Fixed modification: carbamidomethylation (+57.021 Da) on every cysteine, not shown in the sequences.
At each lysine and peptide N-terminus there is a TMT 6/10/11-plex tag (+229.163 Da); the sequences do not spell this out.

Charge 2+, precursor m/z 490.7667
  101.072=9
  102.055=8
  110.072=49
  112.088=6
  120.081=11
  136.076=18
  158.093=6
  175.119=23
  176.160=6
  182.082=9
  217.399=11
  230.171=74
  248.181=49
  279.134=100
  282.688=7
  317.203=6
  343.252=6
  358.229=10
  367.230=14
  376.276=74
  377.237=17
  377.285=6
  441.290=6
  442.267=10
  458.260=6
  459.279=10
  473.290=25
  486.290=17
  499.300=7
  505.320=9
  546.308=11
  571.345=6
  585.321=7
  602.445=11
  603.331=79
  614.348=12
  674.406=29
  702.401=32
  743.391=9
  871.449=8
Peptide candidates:
- SAASGVPY (confidence 0.99)
Modified residues: only the fixed ones
Monoisotopic mass: 979.5178 Da
Explained intensity: 46%
Bonds covered: 6 of 7
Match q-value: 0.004
Source protein: Spectrin beta chain (Sptbn1, A6JQC5)
Residues: 2241-2248
Protein's organism: Rattus norvegicus
Termini: one end was not made by the enzyme
Stretches of unproven order: none
Matched peaks:
182.08	y1
279.13	y2
317.20	b1
459.28	b3
546.31	b4
603.33	b5
702.40	b6
585.32	b5-18
674.41	a6
136.08	immonium Y
230.17	intact tag

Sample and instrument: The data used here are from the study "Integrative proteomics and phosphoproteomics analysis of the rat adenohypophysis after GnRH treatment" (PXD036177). The sample was obtained from Rattus norvegicus. The sample: material: adenohypophysis; multiplexed conditions: negative control and GnRH (gonadorelin) treated. Digest: trypsin. Recorded with HCD fragmentation (instrument: Q Exactive HF).